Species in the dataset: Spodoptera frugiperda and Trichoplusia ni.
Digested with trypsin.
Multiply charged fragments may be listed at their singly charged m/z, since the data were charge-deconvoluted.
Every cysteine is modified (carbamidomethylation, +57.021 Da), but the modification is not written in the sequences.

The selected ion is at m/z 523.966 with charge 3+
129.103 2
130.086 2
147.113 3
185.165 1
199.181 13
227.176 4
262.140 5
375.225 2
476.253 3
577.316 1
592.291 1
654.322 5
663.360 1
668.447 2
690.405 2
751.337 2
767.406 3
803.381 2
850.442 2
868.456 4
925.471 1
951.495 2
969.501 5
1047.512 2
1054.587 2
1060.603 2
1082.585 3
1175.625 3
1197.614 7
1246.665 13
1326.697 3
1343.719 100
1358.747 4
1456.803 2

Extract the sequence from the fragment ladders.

The 3+ precursor at m/z 523.966 corresponds to a neutral mass of 1568.876 Da.

From the C-terminus, the y series, with water plus one proton (19.018) as its origin:
y1 147.113: +128.095 = K
y2 262.140: +115.027 = D
y3 375.225: +113.085 = L/I
y5 577.316: +202.091 = a gap (could be A + M, or T + T, in either order)
y6 690.405: +113.089 = L/I
y(n) 1060.603: +370.198 = a gap that this step does not resolve
y(n) 1175.625: +115.022 = D
y(n) 1246.665: +71.040 = A
y(n) 1343.719: +97.054 = P
y(n) 1456.803: +113.084 = L/I
From the final y ion to the whole peptide (MH+): 113.08 = L/I

The steps fix LLPAD[370.198]L[202.091]LDK, where a mass stands for residues that they leave open. I and L are not distinguished.

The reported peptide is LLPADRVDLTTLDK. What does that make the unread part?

370.198 Da is RVD, whose residues add up to 370.196.
202.091 Da is TT, whose residues add up to 202.095.
The whole peptide comes to 1568.877 Da, against 1568.876 measured.

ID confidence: 99%
Annotation: y1 (147.113), y2 (262.140), y3 (375.225), y5 (577.316), y6 (690.405), y9 (1060.603), y10 (1175.625), y11 (1246.665), y12 (1343.719), y13 (1456.803), b2 (227.176), y1-H2O (129.103), y1-NH3 (130.086), y12-NH3 (1326.697), y12-H2O++ (663.360), a2 (199.181), int. PADRVD (654.322)